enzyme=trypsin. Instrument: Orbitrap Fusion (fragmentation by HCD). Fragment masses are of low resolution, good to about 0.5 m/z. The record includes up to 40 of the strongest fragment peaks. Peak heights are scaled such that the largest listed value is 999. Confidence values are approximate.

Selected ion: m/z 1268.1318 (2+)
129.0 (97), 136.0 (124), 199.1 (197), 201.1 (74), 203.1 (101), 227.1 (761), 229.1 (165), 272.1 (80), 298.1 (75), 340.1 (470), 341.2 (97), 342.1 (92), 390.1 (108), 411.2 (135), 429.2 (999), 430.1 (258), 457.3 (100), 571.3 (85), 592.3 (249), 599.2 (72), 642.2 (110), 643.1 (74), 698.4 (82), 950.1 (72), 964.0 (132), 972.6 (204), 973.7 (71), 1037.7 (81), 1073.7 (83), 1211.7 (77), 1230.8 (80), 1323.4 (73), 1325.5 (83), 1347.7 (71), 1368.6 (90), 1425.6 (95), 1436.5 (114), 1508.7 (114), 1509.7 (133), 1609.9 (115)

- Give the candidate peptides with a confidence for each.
  1) NNLDNAVEQLRQITGNYYPELA | 99%

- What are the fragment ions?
  y(4) = 429.2, y(4) M+1 = 430.1, y(5) = 592.3, b(17)++ = 972.6, b(2) = 229.1, y(4)-H2O = 411.2, b(13) M+1 = 1509.7, Y immonium = 136.0, b(14) = 1609.9, b(13) = 1508.7, b(6) = 642.2, y(2) = 203.1, b(4) = 457.3, b(5) = 571.3, b(12)++ = 698.4, a(2) = 201.1

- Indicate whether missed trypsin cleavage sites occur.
  missed=1; after R11.